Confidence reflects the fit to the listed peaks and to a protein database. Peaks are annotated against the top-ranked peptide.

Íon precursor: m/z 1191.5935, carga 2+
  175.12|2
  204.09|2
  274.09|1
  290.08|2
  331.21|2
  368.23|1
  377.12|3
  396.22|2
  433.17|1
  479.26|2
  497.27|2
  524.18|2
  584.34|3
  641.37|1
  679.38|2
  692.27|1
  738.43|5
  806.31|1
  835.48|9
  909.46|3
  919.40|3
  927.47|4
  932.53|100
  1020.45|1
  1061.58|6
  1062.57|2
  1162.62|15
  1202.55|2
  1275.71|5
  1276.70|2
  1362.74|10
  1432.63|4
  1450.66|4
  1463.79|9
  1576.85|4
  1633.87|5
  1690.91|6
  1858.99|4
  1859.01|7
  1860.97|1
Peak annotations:
| m/z | ion |
|---|---|
| 932.53 | y10 |
| 1162.62 | y12 |
| 1362.74 | y14 |
| 1463.79 | y15 |
| 835.48 | y9 |
| 1061.58 | y11 |
| 1690.91 | y18 |
| 738.43 | y8 |
| 1275.71 | y13 |
| 1633.87 | y17 |
| 1576.85 | y16 |
| 1858.99 | y20 |
| 1432.63 | b14-H2O |
| 1450.66 | b14 |
| 919.40 | b9 |
| 377.12 | b3-H2O |
| 584.34 | y6 |
| 331.21 | y3 |
| 175.12 | y1 |
| 1202.55 | b12-H2O |
| 290.08 | int(C[+57.0215]E) |
| 396.22 | int(PAGGL) |
| 497.27 | int(PAGGLT) |
| 524.18 | b4 |
| 641.37 | y7 |
| 1020.45 | b10 |
| 806.31 | b8 |
| 692.27 | b6 |
Proposed peptides:
- FSC[+57.0215]EPAGGLTSLTEPPPGPGVGVR	99%
Molecular formula: C104H164N28O34S; Precursor mass error: +1.6 ppm; Explained intensity: 88%; Bond coverage: 16 of 23; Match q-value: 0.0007; Source protein: NADH dehydrogenase [ubiquinone] flavoprotein 2, mitochondrial (ndufv2, Q6PBX8); Residues: 218-241

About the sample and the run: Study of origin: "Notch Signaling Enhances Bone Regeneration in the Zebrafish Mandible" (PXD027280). The material is from Danio rerio. Recorded for this sample: material: regenerating mandible tissue. Enzyme: trypsin. Which instrument? Q Exactive HF. Fragment peaks have been charge-reduced to 1+ wherever their charge could be determined.